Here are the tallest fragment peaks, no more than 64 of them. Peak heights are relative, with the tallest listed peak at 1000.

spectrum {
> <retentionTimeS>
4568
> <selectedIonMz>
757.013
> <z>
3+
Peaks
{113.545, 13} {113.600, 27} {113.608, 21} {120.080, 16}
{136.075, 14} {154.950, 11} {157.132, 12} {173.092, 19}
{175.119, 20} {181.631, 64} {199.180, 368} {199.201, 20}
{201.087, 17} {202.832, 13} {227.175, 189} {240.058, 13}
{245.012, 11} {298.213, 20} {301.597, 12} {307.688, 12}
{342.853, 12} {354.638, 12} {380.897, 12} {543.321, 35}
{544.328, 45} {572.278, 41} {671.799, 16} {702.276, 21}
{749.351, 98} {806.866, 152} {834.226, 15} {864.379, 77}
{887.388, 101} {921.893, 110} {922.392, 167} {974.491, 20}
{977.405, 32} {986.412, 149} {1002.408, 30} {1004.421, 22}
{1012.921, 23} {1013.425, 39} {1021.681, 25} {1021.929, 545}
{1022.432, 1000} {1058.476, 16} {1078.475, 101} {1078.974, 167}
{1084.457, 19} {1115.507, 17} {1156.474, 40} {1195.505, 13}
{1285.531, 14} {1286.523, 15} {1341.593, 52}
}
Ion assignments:
mz,ion
120.080,imm F
136.075,imm Y
173.092,internal AE-CO
175.119,y1
199.180,a2
201.087,internal AE
227.175,b2
298.213,b3
572.278,y4
749.351,y12^2
806.866,y13^2
864.379,y14^2
887.388,y7
921.893,y15^2
922.392,y15^2+i
977.405,y16-H2O^2
986.412,y16^2
1002.408,y8
1012.921,y17-H2O^2
1013.425,y17-NH3^2
1021.929,y17^2
1022.432,y17^2+i
1078.475,y18^2
1078.974,y18^2+i
1115.507,y9
1341.593,y11
Proposed peptide: LLAEDDDRPELDEGEFYSR
Match confidence: near certain, 99%
Calculated monoisotopic mass: 2268.0182 Da
Explained intensity: 86%
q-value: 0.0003
Precursor neutral mass: 2268.017 Da
Order taken from the database: P9-E10, E13-E15, F16-S18

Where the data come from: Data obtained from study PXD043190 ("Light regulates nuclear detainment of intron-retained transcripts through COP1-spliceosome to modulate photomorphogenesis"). Taxonomy: Arabidopsis thaliana. Sample conditions: genotype: DCS2 overexpression (YFP tag); treatment: immunoprecipitation bait DCS2 (YFP tag). Digestion protease: trypsin. Instrument and fragmentation method: Orbitrap Fusion, HCD.